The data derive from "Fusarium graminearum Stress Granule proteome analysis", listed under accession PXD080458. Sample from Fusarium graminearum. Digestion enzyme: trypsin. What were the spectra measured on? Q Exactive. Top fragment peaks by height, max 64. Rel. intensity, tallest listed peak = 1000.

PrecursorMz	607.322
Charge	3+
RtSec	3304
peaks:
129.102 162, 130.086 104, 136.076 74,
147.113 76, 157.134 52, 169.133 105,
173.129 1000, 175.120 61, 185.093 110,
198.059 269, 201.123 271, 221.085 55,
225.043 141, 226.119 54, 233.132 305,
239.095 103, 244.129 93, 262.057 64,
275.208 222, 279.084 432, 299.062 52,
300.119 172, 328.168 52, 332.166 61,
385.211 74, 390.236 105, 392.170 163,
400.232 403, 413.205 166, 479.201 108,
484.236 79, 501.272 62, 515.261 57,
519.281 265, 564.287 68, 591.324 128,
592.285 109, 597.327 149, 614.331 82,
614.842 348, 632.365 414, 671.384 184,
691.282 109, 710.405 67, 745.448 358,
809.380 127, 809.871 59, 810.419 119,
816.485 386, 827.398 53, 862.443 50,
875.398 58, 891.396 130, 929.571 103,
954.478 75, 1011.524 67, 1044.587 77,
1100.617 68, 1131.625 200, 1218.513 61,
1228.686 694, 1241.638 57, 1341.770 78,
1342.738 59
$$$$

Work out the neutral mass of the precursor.
A neutral mass of 1818.944 Da follows from (m/z − 1.00728) × 3.

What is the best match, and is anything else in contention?
SLMM[Oxidation]LPSDIALIEDKK - 95%

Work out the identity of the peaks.
129.102 y1-H2O
130.086 y1-NH3
147.113 y1
173.129 a2
185.093 PS internal
201.123 b2
244.129 DK internal
275.208 y2
279.084 MM[Oxidation] internal
300.119 PSD internal
332.166 b3
390.236 y3
392.170 LMM[Oxidation] internal
400.232 y7-NH3^2
413.205 LPSD internal
479.201 b4
501.272 y4-H2O
519.281 y4
564.287 a5
592.285 b5
597.327 PSDIAL internal
614.842 y11^2
632.365 y5
671.384 y12^2
745.448 y6
810.419 y14^2
816.485 y7
827.398 b8-CH4SO
891.396 b8
929.571 y8
1011.524 b10-CH4SO
1044.587 y9
1131.625 y10
1228.686 y11
1341.770 y12

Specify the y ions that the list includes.
y1, y2, y3, y4, y5, y6, y7, y8, y9, y10, y11, y12 and y14.

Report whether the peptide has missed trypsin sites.
Cleavage did not occur after K15; the total is 1.